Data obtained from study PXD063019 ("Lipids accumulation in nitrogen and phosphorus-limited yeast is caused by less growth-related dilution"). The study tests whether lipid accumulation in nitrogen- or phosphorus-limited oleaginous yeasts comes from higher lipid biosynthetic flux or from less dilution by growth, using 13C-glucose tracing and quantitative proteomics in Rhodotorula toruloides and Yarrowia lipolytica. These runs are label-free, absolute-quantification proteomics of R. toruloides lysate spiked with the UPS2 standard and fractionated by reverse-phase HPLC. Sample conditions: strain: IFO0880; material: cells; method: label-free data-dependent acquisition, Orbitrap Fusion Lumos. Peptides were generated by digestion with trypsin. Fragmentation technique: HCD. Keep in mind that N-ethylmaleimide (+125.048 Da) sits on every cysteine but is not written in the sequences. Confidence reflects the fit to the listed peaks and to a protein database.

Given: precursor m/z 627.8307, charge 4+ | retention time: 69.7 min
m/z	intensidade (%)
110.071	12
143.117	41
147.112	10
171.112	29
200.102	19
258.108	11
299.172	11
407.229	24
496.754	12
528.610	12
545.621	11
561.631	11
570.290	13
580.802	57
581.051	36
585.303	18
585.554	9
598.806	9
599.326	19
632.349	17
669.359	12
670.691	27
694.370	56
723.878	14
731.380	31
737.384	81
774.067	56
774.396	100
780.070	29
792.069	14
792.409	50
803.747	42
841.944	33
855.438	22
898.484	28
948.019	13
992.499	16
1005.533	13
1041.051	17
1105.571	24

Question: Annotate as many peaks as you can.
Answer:
110.071 → H immonium
143.117 → a2
147.112 → y1
171.112 → b2
200.102 → int AQ
258.108 → int QE
299.172 → b3
407.229 → y3
496.754 → y7++
528.610 → y13+++
561.631 → y14+++
570.290 → y4
585.303 → y20++++
585.554 → y20++++ isotope
599.326 → y15+++
632.349 → y16+++
669.359 → y5
670.691 → y17+++
694.370 → y18+++
723.878 → y12++
737.384 → y19+++
780.070 → y20+++
792.409 → y13++
803.747 → y21+++
841.944 → y14++
855.438 → y6
898.484 → y15++
948.019 → y16++
992.499 → y7
1005.533 → y17++
1041.051 → y18++
1105.571 → y19++

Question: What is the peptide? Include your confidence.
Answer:
- VAQEADVIVHNGAIVHWVYPYK (high, 99%)